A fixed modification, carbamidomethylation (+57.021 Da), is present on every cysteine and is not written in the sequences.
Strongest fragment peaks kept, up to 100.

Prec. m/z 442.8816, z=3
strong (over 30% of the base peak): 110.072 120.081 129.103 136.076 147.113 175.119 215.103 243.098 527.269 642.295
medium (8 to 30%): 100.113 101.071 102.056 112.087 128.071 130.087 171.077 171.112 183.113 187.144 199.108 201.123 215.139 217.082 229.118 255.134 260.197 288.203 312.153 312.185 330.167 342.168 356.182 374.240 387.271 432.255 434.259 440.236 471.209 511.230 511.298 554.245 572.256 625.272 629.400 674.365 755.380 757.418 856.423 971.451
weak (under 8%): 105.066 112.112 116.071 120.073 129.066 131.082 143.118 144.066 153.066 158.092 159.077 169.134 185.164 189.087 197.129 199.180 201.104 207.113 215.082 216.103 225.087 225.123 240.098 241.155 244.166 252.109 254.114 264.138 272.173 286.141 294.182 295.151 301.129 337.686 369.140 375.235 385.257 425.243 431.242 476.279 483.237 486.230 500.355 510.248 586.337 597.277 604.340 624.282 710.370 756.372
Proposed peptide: (+26)-SELDTIDSQHR, good
Modified residues: an acetaldehyde adduct on the N-terminus; Precursor mass error: +1.4 ppm; Matched intensity: 56%; Bonds covered: 8 of 10; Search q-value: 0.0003; Measured neutral mass: 1325.623 Da
Assignments:
101.071 Q immonium
102.056 E immonium
110.072 H immonium
112.087 R-NH3 immonium
158.092 y1-NH3
175.119 y1
187.144 internal TI-CO
189.087 internal DT-CO
197.129 internal TI-H2O
201.123 internal LD-CO
215.103 a2
215.139 internal TI
217.082 internal DT
225.087 b2-H2O
229.118 internal LD
243.098 b2
255.134 y4-H2O 2+
264.138 y4 2+
295.151 y2-NH3
312.153 internal LDT-H2O
330.167 internal LDT
356.182 b3
440.236 y3
471.209 b4
486.230 y8 2+
527.269 y4
554.245 b5-H2O
572.256 b5
624.282 y5-H2O
625.272 y5-NH3
642.295 y5
755.380 y6
856.423 y7
971.451 y8

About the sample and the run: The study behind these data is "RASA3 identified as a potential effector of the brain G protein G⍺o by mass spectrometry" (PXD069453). The sample analysed here came from Mus musculus. Conditions of this sample: material: whole brain lysate immunoprecipitate; treatment: anti-Gαo IP, GDP; dose: 100 µM nucleotide; extract: gel plug in-gel tryptic digest. Digestion was done with trypsin. Data were collected on Q Exactive Plus.